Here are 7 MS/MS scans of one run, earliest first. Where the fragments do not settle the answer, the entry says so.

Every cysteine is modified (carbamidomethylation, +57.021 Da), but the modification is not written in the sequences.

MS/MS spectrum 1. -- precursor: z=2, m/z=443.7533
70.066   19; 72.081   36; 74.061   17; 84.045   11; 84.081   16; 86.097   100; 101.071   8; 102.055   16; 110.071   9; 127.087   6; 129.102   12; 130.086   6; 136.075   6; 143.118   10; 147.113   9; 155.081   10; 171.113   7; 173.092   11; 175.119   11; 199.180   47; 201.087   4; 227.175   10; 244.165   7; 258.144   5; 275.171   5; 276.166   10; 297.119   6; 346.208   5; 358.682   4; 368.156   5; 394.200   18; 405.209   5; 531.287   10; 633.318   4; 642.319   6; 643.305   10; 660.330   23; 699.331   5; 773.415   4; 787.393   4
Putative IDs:
1) IIEGGAAQK 0.99
Error: +0.1 ppm
Interpreted peaks: 84.045 E-H2O immonium, 84.081 K-NH3 immonium, 86.097 L/I immonium, 101.071 Q immonium, 102.055 E immonium, 129.102 y1-H2O+, 130.086 y1-NH3+, 147.113 y1+, 199.180 a2+, 227.175 b2+, 258.144 y2-NH3+, 275.171 y2+, 346.208 y3+, 531.287 y6+, 642.319 y7-H2O+, 643.305 y7-NH3+, 660.330 y7+, 773.415 y8+

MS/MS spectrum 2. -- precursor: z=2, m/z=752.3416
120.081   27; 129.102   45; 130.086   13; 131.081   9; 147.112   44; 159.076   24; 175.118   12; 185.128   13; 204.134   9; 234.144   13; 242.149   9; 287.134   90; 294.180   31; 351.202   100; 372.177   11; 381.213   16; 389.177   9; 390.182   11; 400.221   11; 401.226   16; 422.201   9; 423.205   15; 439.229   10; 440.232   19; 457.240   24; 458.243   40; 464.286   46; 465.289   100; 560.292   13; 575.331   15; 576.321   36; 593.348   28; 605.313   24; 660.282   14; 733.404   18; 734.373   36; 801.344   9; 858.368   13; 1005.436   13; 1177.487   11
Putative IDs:
1) LAAAGDFGHDEASSR 0.90
Error: -4.2 ppm
Interpreted peaks: 120.081 F immonium, 175.118 y1+, 185.128 b2+, 660.282 y13++, 801.344 y7+, 858.368 y8+, 1005.436 y9+, 1177.487 y11+

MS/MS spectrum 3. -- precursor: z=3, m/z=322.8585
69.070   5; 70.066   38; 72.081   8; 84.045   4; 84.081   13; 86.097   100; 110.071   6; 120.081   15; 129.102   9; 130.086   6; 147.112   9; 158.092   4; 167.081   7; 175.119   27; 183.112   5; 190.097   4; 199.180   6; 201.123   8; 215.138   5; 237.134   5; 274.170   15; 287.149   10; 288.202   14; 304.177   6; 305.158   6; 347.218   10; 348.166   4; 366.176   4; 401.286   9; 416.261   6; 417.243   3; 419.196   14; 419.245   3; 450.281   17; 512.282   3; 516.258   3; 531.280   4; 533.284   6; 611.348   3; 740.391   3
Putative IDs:
1) ILEVHIDK 0.60
2) IIEVHVEK 0.10
Interpreted peaks, assuming the first: 72.081 V immonium, 84.045 E-H2O immonium, 84.081 K-NH3 immonium, 86.097 L/I immonium, 110.071 H immonium, 129.102 y1-H2O+, 130.086 y1-NH3+, 147.112 y1+, 199.180 a2+, 348.166 int(EVH-H2O), 366.176 int(EVH), 512.282 y4+, 611.348 y5+, 740.391 y6+

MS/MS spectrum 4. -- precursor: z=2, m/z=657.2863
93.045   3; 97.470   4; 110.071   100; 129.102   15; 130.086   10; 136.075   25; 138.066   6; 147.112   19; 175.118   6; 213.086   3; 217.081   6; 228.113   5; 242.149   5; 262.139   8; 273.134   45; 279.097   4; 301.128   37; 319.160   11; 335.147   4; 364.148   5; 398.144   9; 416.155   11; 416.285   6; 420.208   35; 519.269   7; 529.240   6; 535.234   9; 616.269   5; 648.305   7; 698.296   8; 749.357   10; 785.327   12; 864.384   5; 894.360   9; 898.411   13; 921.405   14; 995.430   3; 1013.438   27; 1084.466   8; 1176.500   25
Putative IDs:
1) HYDLSYDTGDK 0.99
Error: +0.7 ppm
Interpreted peaks: 110.071 H immonium, 129.102 y1-H2O+, 130.086 y1-NH3+, 136.075 Y immonium, 147.112 y1+, 217.081 int(DT), 262.139 y2+, 273.134 a2+, 279.097 int(YD), 301.128 b2+, 319.160 y3+, 398.144 b3-H2O+, 416.155 b3+, 420.208 y4+, 529.240 b4+, 535.234 y5+, 616.269 b5+, 698.296 y6+, 785.327 y7+, 894.360 b7+, 898.411 y8+, 1013.438 y9+, 1176.500 y10+
Likely co-fragmented peptide: ETYGDTEAICR [z=2] - 175.118 y1+, 335.147 y2+, 519.269 y4+, 749.357 y6+, 864.384 y7+, 921.405 y8+, 1084.466 y9+

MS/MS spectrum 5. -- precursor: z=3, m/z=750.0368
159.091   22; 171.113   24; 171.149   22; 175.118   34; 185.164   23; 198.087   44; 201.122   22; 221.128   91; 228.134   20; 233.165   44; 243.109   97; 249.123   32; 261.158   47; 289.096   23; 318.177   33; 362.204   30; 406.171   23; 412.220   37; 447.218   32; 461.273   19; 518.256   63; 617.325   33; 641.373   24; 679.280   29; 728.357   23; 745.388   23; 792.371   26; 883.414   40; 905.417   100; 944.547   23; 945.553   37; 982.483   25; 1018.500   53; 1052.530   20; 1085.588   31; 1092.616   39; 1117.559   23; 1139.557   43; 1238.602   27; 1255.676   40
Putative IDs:
1) TFPTVNPSTGEVICQVAEGNK 0.99
Error: +2.0 ppm
Interpreted peaks: 221.128 a2+, 249.123 b2+, 261.158 y2+, 318.177 y3+, 412.220 int(PTVN), 447.218 b4+, 518.256 y5+, 617.325 y6+, 728.357 y7-NH3+, 745.388 y7+, 905.417 y8+, 1018.500 y9+, 1117.559 y10+

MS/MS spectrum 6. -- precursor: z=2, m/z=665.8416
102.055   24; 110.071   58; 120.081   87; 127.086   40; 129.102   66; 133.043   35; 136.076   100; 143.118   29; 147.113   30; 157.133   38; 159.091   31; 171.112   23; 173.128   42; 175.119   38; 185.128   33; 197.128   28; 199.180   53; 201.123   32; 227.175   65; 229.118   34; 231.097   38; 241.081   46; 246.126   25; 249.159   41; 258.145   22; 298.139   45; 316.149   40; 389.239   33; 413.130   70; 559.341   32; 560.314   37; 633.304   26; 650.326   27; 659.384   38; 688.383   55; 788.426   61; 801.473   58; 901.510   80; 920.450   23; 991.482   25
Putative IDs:
1) EEGDVLEAVLEK 0.90
Error: +1.7 ppm
Interpreted peaks: 102.055 a1+, 129.102 y1-H2O+, 147.113 y1+, 231.097 a2+, 241.081 b2-H2O+, 258.145 y2-H2O+, 389.239 y3+, 413.130 b4-H2O+, 559.341 y5+, 688.383 y6+, 801.473 y7+
Likely co-fragmented peptide: IDSILEVVQTGR [z=2] - 175.119 y1+, 229.118 b2+, 316.149 b3+, 560.314 y5+, 659.384 y6+, 788.426 y7+, 901.510 y8+

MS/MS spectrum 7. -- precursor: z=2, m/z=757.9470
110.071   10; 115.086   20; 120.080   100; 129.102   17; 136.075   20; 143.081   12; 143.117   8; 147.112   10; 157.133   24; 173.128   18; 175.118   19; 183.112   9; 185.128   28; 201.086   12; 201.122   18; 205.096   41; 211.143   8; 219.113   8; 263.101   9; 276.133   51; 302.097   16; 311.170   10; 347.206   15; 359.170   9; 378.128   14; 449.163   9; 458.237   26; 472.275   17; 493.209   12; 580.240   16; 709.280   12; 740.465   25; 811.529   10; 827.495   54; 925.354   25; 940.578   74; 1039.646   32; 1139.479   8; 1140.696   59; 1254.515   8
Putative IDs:
1) FGAVTVISPLELIR 0.90
Error: -4.9 ppm
Interpreted peaks: 120.080 F immonium, 173.128 int(VT-CO), 175.118 y1+, 183.112 int(VT-H2O), 201.122 int(VT), 205.096 b2+, 211.143 int(PL), 276.133 b3+, 458.237 b5-H2O+, 740.465 y6+, 827.495 y7+, 940.578 y8+, 1039.646 y9+, 1140.696 y10+

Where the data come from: The sample analysed here came from Mus musculus. Proteins were subjected to digestion with trypsin. The measurements used Q Exactive Plus as the mass spectrometer and HCD for fragmentation.